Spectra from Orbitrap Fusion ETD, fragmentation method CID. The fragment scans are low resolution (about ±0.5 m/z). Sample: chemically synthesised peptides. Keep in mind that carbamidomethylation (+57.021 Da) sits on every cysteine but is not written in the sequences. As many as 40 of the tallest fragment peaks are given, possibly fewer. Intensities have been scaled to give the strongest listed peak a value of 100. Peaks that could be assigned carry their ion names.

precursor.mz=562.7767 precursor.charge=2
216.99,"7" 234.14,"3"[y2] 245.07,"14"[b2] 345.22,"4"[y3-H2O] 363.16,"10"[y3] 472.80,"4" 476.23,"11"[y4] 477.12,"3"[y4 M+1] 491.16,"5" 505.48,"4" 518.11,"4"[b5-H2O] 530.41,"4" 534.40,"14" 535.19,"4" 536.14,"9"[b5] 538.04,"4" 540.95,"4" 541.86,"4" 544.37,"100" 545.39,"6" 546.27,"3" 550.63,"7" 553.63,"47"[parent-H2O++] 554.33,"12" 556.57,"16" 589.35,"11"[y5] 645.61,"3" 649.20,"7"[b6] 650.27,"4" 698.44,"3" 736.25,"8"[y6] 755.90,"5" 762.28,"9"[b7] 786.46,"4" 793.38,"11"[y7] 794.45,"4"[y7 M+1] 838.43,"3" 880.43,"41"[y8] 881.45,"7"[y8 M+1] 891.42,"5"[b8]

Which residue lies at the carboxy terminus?
Lysine, written K.

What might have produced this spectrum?
- DESGFLIESK [99%]

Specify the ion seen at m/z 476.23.
m/z 476.23: y4, the last 4 residues (IESK), charge 1+.

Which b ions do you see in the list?
b2, b5, b6, b7 and b8.